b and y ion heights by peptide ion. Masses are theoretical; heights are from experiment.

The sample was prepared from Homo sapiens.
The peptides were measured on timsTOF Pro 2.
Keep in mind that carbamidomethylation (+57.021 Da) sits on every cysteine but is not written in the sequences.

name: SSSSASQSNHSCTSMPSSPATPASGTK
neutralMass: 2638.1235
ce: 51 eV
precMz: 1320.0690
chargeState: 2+
ms2:
  - [305.18, 40, "y3"]
  - [392.21, 25, "y4"]
  - [560.30, 47, "y6"]
  - [661.35, 28, "y7"]
  - [829.44, 100, "y9"]
  - [1100.56, 35, "y12"]
  - [1321.51, 42, "b13"]

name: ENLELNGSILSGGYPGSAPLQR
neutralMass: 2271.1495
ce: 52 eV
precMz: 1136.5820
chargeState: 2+
ms2:
  - [513.31, 50, "y4"]
  - [584.35, 64, "y5"]
  - [599.30, 19, "b5"]
  - [713.35, 39, "b6"]
  - [728.40, 66, "y7"]
  - [770.37, 39, "b7"]
  - [825.46, 100, "y8"]
  - [857.40, 75, "b8"]
  - [970.48, 62, "b9"]
  - [988.52, 50, "y9"]
  - [1083.57, 44, "b10"]
  - [1102.56, 14, "y11"]
  - [1170.60, 44, "b11"]
  - [1189.60, 83, "y12"]
  - [1284.64, 81, "b13"]
  - [1502.80, 7, "y15"]

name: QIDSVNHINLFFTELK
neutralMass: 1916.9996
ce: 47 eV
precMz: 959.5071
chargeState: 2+
ms2:
  - [389.24, 53, "y3"]
  - [490.29, 90, "y4"]
  - [543.28, 38, "b5"]
  - [637.36, 69, "y5"]
  - [657.32, 98, "b6"]
  - [784.42, 56, "y6"]
  - [794.38, 100, "b7"]
  - [897.51, 26, "y7"]
  - [907.46, 79, "b8"]
  - [1011.55, 76, "y8"]
  - [1021.51, 44, "b9"]
  - [1124.64, 54, "y9"]
  - [1134.59, 34, "b10"]
  - [1281.66, 44, "b11"]

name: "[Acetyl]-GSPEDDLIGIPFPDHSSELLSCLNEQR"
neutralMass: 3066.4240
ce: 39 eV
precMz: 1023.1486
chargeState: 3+
ms2:
  - [284.12, 65, "b3"]
  - [410.19, 90, "y6++"]
  - [413.17, 29, "b4"]
  - [528.19, 63, "b5"]
  - [643.22, 100, "b6"]
  - [659.35, 37, "y5"]
  - [756.30, 79, "b7"]
  - [786.88, 84, "y13++"]
  - [819.38, 42, "y6"]
  - [869.39, 52, "b8"]
  - [892.92, 45, "y15++"]
  - [906.41, 64, "y7"]
  - [926.41, 54, "b9"]
  - [966.45, 29, "y16++"]
  - [1014.98, 60, "y17++"]
  - [1019.49, 37, "y8"]
  - [1024.98, 59, "b19++"]
  - [1039.49, 18, "b10"]
  - [1071.52, 37, "y18++"]
  - [1100.03, 70, "y19++"]
  - [1132.58, 17, "y9"]
  - [1156.57, 64, "y20++"]
  - [1270.63, 33, "y22++"]
  - [1328.14, 26, "y23++"]

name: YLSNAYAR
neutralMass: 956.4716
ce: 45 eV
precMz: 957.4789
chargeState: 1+
ms2:
  - [175.12, 100, "y1"]
  - [478.23, 69, "b4"]
  - [480.26, 43, "y4"]
  - [549.27, 6, "b5"]
  - [681.33, 60, "y6"]

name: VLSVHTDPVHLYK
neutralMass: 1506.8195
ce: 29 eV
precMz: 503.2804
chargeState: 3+
ms2:
  - [310.18, 53, "y2"]
  - [378.72, 49, "y6++"]
  - [423.26, 39, "y3"]
  - [425.23, 27, "b8++"]
  - [543.29, 63, "b10++"]
  - [555.29, 42, "y9++"]
  - [560.32, 56, "y4"]
  - [648.34, 57, "y11++"]
  - [659.39, 35, "y5"]
  - [704.88, 87, "y12++"]
  - [752.39, 21, "b7"]
  - [756.44, 69, "y6"]
  - [849.45, 29, "b8"]
  - [871.47, 100, "y7"]
  - [972.51, 86, "y8"]
  - [1109.57, 20, "y9"]

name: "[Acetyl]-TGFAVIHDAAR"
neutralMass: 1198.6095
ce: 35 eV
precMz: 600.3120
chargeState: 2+
ms2:
  - [317.19, 100, "y3"]
  - [569.28, 84, "y5"]
  - [682.36, 54, "y6"]
  - [768.40, 50, "b7"]
  - [781.43, 81, "y7"]
  - [852.47, 74, "y8"]
  - [999.54, 88, "y9"]
  - [1025.51, 54, "b10"]
  - [1056.56, 97, "y10"]

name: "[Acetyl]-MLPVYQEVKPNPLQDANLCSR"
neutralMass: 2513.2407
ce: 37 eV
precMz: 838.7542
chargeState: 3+
ms2:
  - [287.14, 73, "b2"]
  - [483.26, 51, "b4"]
  - [535.27, 79, "y4"]
  - [649.31, 75, "y5"]
  - [756.88, 87, "y13++"]
  - [774.39, 53, "b6"]
  - [806.42, 57, "y14++"]
  - [835.37, 41, "y7"]
  - [870.94, 91, "y15++"]
  - [903.43, 42, "b7"]
  - [963.43, 41, "y8"]
  - [1016.50, 68, "y17++"]
  - [1114.56, 54, "y19++"]
  - [1173.57, 100, "y10"]
  - [1384.66, 42, "y12"]

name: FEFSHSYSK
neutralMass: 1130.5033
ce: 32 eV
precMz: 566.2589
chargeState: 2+
ms2:
  - [277.12, 100, "b2"]
  - [484.24, 44, "y4"]
  - [511.22, 34, "b4"]
  - [621.30, 64, "y5"]
  - [708.33, 21, "y6"]
  - [735.31, 73, "b6"]
  - [855.40, 62, "y7"]
  - [984.44, 22, "y8"]

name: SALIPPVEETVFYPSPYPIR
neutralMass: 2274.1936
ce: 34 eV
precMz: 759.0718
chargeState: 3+
ms2:
  - [272.16, 96, "b3"]
  - [496.76, 100, "y8++"]
  - [645.37, 61, "y5"]
  - [732.40, 45, "y6"]
  - [799.40, 70, "y13++"]
  - [829.46, 79, "y7"]
  - [936.50, 48, "b9"]
  - [945.99, 91, "y16++"]
  - [992.52, 56, "y8"]

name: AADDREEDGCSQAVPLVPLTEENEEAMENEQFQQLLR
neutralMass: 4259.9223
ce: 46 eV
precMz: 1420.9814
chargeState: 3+
ms2:
  - [657.40, 56, "y5"]
  - [667.75, 97, "b12++"]
  - [703.27, 70, "b13++"]
  - [804.47, 64, "y6"]
  - [857.87, 80, "b16++"]
  - [902.35, 35, "b8"]
  - [907.40, 51, "b17++"]
  - [1061.57, 58, "y8"]
  - [1175.62, 62, "y9"]
  - [1192.04, 73, "b22++"]
  - [1224.57, 100, "y20++"]
  - [1334.49, 80, "b12"]
  - [1379.17, 73, "y23++"]
  - [1405.53, 57, "b13"]
  - [1413.62, 83, "b26++"]
  - [1428.71, 55, "y24++"]
  - [1504.60, 49, "b14"]
  - [1506.74, 49, "y12"]

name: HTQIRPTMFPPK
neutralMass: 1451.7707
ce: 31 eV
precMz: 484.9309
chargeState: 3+
ms2:
  - [239.11, 59, "b2"]
  - [244.17, 100, "y2"]
  - [318.68, 25, "b5++"]
  - [367.21, 67, "b6++"]
  - [483.25, 74, "b8++"]
  - [556.79, 21, "b9++"]
  - [965.50, 27, "b8"]
  - [1112.57, 25, "b9"]

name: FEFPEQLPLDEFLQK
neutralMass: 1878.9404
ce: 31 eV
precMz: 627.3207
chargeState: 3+
ms2:
  - [277.12, 73, "b2"]
  - [495.27, 86, "y8++"]
  - [664.37, 55, "y5"]
  - [778.34, 42, "b6"]
  - [779.39, 81, "y6"]
  - [891.42, 100, "b7"]
  - [892.48, 53, "y7"]
  - [989.53, 58, "y8"]